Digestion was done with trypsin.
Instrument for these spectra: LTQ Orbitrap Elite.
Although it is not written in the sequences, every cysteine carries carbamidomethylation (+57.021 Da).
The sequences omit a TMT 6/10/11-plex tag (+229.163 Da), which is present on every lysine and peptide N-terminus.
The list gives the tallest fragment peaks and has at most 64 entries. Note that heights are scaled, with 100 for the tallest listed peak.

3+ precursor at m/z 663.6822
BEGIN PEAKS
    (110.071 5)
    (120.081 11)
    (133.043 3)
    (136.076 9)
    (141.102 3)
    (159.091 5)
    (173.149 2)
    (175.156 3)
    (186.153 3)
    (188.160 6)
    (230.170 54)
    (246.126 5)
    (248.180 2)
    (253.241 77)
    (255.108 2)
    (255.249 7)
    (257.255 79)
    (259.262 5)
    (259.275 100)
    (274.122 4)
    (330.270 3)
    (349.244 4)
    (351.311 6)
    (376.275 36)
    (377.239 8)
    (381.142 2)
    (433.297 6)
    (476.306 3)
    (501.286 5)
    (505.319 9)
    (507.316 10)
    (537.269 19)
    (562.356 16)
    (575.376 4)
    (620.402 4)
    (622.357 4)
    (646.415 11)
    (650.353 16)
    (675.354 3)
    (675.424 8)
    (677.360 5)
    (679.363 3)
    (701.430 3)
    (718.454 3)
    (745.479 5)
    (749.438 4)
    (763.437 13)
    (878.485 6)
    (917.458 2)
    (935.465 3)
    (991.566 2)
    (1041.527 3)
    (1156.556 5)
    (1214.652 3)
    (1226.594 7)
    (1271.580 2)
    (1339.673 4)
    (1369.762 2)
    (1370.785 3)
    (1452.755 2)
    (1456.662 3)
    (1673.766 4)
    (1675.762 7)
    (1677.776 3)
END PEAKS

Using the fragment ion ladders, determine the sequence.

The precursor ion at m/z 663.6822 carries charge 3+, so its neutral mass is 1988.025 Da.

Take water plus a proton (19.018) as the start and read the y series from the C-terminus:
y1 376.275: +357.257 = K(+229.16)
y2 562.356: +186.081 = W
y3 718.454: +156.098 = R
y? 1226.594: +508.140 = a gap that this step does not resolve
y? 1339.673: +113.079 = L/I
y? 1452.755: +113.082 = L/I
From the last y ion to the intact peptide (MH+): 536.28 = a gap (could be C(+57.02) + F, after taking off the terminal +229.16, in either order)

b ladder as read from the N-terminus, with a proton (1.007) as the base:
b1 377.239: +376.232 = F with the terminal +229.16
b2 537.269: +160.030 = C(+57.02)
b3 650.353: +113.084 = L/I
b4 763.437: +113.084 = L/I
b6 1041.527: +278.090 = a gap (could be D + Y, or F + M, or M + M(+15.99), in either order)
b7 1156.556: +115.029 = D
b8 1271.580: +115.024 = D
Delta mass, final b ion to full peptide (MH+ minus water): 699.44 = a gap that this step does not resolve

From these steps alone: FCLL[gap 278.090]DDRWK. L = Leu or Ile.

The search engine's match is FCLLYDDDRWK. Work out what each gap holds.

278.090 = YD (calculated 278.090)
Peptide mass: 1988.023 Da (calculated).

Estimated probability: 0.99
Fragment matches:
y1+ 376.275
y2+ 562.356
y3+ 718.454
y7+ 1226.594
y8+ 1339.673
y9+ 1452.755
b1+ 377.239
b2+ 537.269
b3+ 650.353
b4+ 763.437
b6+ 1041.527
b7+ 1156.556
b8+ 1271.580
y3-NH3+ 701.430
a1+ 349.244
a3+ 622.357
immonium F 120.081
immonium C(cam) 133.043
immonium Y 136.076
immonium W 159.091
whole tag 230.170
Probably mixed in: TKYFIEEIMK/3 at m/z 663.73, with y2+ 507.316, y3+ 620.402, y4+ 749.438, y5+ 878.485, y6+ 991.566